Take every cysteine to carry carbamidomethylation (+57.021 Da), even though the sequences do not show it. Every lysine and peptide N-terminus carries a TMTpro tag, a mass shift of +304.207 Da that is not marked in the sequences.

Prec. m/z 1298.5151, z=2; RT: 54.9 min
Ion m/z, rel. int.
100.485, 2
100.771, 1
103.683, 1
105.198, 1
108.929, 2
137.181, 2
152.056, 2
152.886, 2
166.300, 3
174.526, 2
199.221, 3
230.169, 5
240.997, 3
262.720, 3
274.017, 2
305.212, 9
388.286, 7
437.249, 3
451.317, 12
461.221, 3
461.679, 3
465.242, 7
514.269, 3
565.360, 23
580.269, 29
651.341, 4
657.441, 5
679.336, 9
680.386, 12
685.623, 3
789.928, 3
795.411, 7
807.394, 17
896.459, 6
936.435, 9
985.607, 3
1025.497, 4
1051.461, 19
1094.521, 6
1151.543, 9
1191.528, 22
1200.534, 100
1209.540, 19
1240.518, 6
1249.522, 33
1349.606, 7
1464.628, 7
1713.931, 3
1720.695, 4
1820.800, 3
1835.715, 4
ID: CDVQEDS[+79.9663]EGS[+79.9663]ETDDNK
Chance of being right: 98%
Runners-up: none
PTMs: phosphorylation on S7 and phosphorylation on S10
Elemental formula: C84[13C]14H158N22[15N]4O49P2S
Neutral mass: 2595.016 Da
Residues whose order the peaks leave open: S7-E8, G9-S10
Peak identities:
whole tag: 305.212
a1: 437.249
y1: 451.317
b1: 465.242
y2: 565.360
b2: 580.269
a3: 651.341
b3: 679.336
y3: 680.386
y4: 795.411
b4: 807.394
y5: 896.459
b5: 936.435
y6: 1025.497
b6: 1051.461
y7-H3PO4: 1094.521
y8-H3PO4: 1151.543
y8: 1249.522

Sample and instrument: Sample details: fraction: 1. The protease here was trypsin. Method used for fragmentation: HCD.